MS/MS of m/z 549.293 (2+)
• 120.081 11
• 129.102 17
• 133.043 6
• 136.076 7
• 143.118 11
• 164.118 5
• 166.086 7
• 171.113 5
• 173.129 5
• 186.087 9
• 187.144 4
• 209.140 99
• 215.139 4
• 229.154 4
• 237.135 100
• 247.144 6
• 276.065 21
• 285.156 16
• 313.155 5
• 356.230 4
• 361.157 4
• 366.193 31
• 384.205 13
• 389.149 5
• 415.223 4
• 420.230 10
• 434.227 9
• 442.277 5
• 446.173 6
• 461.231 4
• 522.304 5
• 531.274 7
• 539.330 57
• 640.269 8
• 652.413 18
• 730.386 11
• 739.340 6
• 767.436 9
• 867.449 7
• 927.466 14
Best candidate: AVC(+57.02)DIPPRGL
Certainty: 0.99
Next best: none close
Molecular formula: C47H80N14O14S
Calculated monoisotopic mass: 1096.5699 Da
Share of listed intensity explained: 24%
Backbone bonds with an ion: 5 of 9
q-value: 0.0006
Cleavage: one end was not made by the enzyme
Marked peaks: [(442.277, "y4"), (539.330, "y5 +P"), (652.413, "y6 +I"), (767.436, "y7 +D"), (927.466, "y8 +C(+57.02)"), (171.113, "b2 +AV"), (446.173, "b4 +C(+57.02)D"), (522.304, "y5-17"), (143.118, "a2"), (389.149, "internal C(+57.02)DI"), (133.043, "immonium C(cam)")]

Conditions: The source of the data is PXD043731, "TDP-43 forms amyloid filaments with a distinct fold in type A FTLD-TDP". The sample is from Homo sapiens. Digested with chymotrypsin. Fragment spectra were generated by HCD and measured on Orbitrap Eclipse.